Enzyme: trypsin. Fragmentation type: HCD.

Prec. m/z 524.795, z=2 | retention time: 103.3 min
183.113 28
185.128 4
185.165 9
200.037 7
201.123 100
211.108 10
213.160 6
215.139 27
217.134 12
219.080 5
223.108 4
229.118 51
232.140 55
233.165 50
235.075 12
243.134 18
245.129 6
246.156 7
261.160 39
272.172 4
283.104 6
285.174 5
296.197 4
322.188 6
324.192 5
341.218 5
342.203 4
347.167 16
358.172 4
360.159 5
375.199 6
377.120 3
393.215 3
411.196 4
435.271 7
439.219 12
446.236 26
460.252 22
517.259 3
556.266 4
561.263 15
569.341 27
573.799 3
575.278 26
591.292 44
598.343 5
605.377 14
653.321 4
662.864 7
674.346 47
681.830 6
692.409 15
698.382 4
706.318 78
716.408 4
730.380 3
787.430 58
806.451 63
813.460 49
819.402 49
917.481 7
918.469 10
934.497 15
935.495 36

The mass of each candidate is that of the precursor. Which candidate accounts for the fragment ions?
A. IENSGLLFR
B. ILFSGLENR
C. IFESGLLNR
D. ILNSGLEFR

Selected: A, IENSGLLFR. Counting the matched b and y ions gives 7 for A, 1 for B, 2 for C and 3 for D.

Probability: 99%
Marked peaks:
- 215.14: a2
- 243.13: b2
- 322.19: y2
- 435.27: y3
- 605.38: y5
- 692.41: y6
- 806.45: y7
- 917.48: y8-H2O
- 918.47: y8-NH3
- 935.50: y8
Looks chimeric with: EVIDMLDGR [z=2] - b2 229.12, y2 232.14, b3 342.20, y3 347.17, y4 460.25, y5 591.29, y6 706.32, y7 819.40